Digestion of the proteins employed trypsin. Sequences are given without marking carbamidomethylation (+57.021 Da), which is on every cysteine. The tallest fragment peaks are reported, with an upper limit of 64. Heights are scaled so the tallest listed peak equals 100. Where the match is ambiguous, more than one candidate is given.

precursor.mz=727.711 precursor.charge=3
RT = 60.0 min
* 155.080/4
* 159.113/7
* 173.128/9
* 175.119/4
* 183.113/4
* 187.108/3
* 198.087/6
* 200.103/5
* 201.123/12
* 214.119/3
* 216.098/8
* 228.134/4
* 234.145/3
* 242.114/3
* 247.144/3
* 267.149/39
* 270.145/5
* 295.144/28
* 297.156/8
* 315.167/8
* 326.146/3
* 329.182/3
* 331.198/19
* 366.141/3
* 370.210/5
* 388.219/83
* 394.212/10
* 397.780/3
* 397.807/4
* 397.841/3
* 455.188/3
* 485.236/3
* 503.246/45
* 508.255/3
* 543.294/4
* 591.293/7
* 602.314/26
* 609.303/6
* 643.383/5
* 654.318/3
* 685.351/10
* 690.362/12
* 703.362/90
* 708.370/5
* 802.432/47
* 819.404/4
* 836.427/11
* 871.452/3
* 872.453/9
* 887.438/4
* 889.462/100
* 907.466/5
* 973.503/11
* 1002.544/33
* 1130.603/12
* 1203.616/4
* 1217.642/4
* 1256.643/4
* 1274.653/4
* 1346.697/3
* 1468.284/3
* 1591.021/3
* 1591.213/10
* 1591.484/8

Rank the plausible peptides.
FFVNTVQAGSGALSVTVDGPSK (secure)

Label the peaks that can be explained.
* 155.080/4 [int GP]
* 159.113/7 [int SV-CO]
* 173.128/9 [int TV-CO]
* 175.119/4 [?]
* 183.113/4 [int TV-H2O]
* 187.108/3 [int SV]
* 198.087/6 [int NT-H2O]
* 200.103/5 [int QA]
* 201.123/12 [int TV]
* 214.119/3 [int VN]
* 216.098/8 [int NT]
* 228.134/4 [int VQ]
* 234.145/3 [y_2]
* 242.114/3 [int GPS]
* 247.144/3 [int FV]
* 267.149/39 [a_2]
* 270.145/5 [?]
* 295.144/28 [b_2]
* 297.156/8 [int VNT-H2O]
* 315.167/8 [int VNT]
* 326.146/3 [?]
* 329.182/3 [int TVQ]
* 331.198/19 [y_3]
* 366.141/3 [?]
* 370.210/5 [y_4-H2O]
* 388.219/83 [y_4]
* 394.212/10 [b_3]
* 397.780/3 [?]
* 397.807/4 [?]
* 397.841/3 [?]
* 455.188/3 [?]
* 485.236/3 [y_5-H2O]
* 503.246/45 [y_5]
* 508.255/3 [b_4]
* 543.294/4 [?]
* 591.293/7 [b_5-H2O]
* 602.314/26 [y_6]
* 609.303/6 [b_5]
* 643.383/5 [?]
* 654.318/3 [?]
* 685.351/10 [y_7-H2O]
* 690.362/12 [b_6-H2O]
* 703.362/90 [y_7]
* 708.370/5 [b_6]
* 802.432/47 [y_8]
* 819.404/4 [b_7-NH3]
* 836.427/11 [b_7]
* 871.452/3 [y_9-H2O]
* 872.453/9 [?]
* 887.438/4 [?]
* 889.462/100 [y_9]
* 907.466/5 [b_8]
* 973.503/11 [?]
* 1002.544/33 [y_10]
* 1130.603/12 [y_12]
* 1203.616/4 [?]
* 1217.642/4 [y_13]
* 1256.643/4 [y_14-H2O]
* 1274.653/4 [y_14]
* 1346.697/3 [?]
* 1468.284/3 [?]
* 1591.021/3 [?]
* 1591.213/10 [?]
* 1591.484/8 [?]

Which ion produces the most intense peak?
Peak at m/z 889.462, assigned y_9: the last 9 residues (SVTVDGPSK), charge 1+.

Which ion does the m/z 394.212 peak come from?
Identity of m/z 394.212: b_3 - the first 3 residues (FFV), charge 1+.